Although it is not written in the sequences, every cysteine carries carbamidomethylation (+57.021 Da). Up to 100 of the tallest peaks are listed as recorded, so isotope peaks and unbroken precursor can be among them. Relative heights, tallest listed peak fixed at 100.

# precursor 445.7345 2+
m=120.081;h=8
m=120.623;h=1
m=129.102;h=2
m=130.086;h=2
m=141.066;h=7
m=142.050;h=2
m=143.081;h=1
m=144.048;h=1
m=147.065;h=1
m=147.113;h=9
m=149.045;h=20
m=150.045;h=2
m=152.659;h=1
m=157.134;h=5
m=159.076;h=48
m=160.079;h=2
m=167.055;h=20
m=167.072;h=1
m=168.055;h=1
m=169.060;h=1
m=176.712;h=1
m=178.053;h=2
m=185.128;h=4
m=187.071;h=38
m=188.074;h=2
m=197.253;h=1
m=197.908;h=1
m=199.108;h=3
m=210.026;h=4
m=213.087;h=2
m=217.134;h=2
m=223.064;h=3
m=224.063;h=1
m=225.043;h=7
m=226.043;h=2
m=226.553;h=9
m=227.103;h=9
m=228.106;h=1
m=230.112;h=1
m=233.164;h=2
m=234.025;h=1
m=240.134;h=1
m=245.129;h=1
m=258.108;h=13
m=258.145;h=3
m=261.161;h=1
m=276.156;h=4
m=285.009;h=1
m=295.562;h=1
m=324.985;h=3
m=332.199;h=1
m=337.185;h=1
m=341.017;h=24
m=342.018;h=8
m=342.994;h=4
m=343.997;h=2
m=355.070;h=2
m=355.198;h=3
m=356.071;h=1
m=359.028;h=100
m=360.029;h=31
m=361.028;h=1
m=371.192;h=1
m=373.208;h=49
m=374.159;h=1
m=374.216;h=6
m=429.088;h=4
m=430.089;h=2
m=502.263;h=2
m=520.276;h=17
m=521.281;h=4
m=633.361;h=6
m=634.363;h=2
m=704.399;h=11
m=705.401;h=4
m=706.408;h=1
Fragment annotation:
- 120.081: F immonium
- 129.102: y1-H2O
- 130.086: y1-NH3
- 143.081: internal AA
- 147.113: y1
- 157.134: internal AL-CO
- 159.076: a2
- 160.079: a2 isotope
- 185.128: internal AL
- 187.071: b2
- 188.074: b2 isotope
- 199.108: internal PE-CO
- 217.134: internal FP-CO
- 227.103: internal PE
- 228.106: internal PE isotope
- 230.112: a3
- 233.164: internal LF-CO
- 245.129: internal FP
- 258.108: b3
- 258.145: y2-H2O
- 261.161: internal LF
- 276.156: y2
- 332.199: internal ALF
- 355.198: y3-H2O
- 371.192: b4
- 373.208: y3
- 502.263: y4-H2O
- 520.276: y4
- 521.281: y4 isotope
- 633.361: y5
- 634.363: y5 isotope
- 704.399: y6
- 705.401: y6 isotope
- 706.408: y6 2nd isotope
Interpretation: DAALFPEK - 99%
Chemical formula: C41H63N9O13; Calculated monoisotopic mass: 889.4545 Da; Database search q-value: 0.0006; Protein: Glycosidase (A4H02_06875, A0A1E3G1M1); Residues whose order the peaks leave open: D1-A2

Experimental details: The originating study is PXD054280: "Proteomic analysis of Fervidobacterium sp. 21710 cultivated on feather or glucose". Protease used: trypsin. MS used: Orbitrap Exploris 480.